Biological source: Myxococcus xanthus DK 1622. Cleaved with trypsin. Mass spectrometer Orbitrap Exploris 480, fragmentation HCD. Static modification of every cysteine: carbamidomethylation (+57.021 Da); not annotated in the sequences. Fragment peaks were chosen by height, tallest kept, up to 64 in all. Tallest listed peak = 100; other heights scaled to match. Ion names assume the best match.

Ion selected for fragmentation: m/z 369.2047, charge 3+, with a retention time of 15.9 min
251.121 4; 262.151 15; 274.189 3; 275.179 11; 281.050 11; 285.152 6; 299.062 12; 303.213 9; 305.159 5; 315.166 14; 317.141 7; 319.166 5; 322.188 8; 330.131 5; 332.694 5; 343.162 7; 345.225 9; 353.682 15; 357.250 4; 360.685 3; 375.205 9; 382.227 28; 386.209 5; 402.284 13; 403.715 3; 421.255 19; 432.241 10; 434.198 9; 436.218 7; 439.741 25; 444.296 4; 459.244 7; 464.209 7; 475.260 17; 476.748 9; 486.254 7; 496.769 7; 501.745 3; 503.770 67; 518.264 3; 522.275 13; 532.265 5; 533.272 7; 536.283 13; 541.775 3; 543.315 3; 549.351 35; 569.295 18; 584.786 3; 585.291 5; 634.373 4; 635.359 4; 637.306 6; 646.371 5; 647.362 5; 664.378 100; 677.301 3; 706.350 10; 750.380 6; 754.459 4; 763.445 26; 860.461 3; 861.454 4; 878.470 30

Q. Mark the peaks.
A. y2 +RK (303.213), y3 +V (402.284), y4 +F (549.351), y4(2+) (275.179), y5 +D (664.378), y5(2+) (332.694), y6 +V (763.445), y6(2+) (382.227), y7 +D (878.470), y7(2+) (439.741), y8(2+) +A (475.260), y9(2+) +G (503.770), b4 (343.162), y5-H2O (646.371), y7-H2O (860.461), y7-NH3 (861.454), a4 (315.166), internal DVD (330.131)

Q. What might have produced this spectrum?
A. VGADVDFVRK (prob. 99%)

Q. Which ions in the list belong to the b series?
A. b4.

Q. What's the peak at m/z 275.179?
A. m/z 275.179: y4(2+), the last 4 residues (FVRK), charge 2+.